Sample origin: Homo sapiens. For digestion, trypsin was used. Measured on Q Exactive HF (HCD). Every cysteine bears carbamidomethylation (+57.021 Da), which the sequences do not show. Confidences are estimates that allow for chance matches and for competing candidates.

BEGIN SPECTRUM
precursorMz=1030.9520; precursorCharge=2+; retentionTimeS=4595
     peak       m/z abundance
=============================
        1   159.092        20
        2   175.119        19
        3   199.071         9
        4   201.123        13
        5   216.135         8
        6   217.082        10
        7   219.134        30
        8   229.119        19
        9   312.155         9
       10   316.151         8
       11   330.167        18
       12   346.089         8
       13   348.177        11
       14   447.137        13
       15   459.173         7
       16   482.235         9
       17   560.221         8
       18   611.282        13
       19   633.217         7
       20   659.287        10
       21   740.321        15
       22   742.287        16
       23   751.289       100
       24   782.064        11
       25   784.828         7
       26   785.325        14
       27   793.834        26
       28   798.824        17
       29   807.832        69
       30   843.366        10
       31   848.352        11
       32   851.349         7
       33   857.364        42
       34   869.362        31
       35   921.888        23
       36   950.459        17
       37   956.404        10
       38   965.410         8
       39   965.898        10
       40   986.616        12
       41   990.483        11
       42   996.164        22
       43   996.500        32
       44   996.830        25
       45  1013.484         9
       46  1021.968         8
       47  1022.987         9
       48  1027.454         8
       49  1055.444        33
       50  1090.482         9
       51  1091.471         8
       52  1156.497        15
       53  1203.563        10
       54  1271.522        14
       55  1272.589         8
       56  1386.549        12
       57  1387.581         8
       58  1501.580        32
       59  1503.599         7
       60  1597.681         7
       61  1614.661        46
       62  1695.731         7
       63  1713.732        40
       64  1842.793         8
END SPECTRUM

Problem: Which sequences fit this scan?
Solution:
1. SKHEEEEWTDDDLVESL (confidence 99%)

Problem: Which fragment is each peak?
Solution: b12^2 751.289; b13^2 807.832; b13 1614.661; b14^2 857.364; b14 1713.732; b8 1055.444; b12 1501.580; b7 869.362; y2 219.134; b15^2 921.888; immonium W 159.092; internal-DL 229.119; y3-18 330.167; b13-18^2 798.824; b12-18^2 742.287; b6 740.321; b9 1156.497; b10 1271.522; y2-18 201.123; internal-TDDD 447.137; b5 611.282; b11 1386.549; b14-18^2 848.352; y3 348.177; b16-18^2 956.404; internal-TD 217.082; b4 482.235; internal-TD-18 199.071; internal-DDD 346.089; internal-VES 316.151; a8 1027.454; b16^2 965.410; b2 216.135; internal-DDDL 459.173; b7-18 851.349; b14-18 1695.731

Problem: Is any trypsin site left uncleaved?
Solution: 1 altogether: after K2.

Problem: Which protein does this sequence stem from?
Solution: Cyclin-H (CCNH, P51946), residues 307 to 323.

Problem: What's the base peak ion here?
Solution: m/z 751.289 is labelled b12^2, which refers to the first 12 residues (SKHEEEEWTDDD), charge 2+.

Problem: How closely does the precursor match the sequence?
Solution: The m/z calculates to 1030.9502, so the error is +1.8 ppm.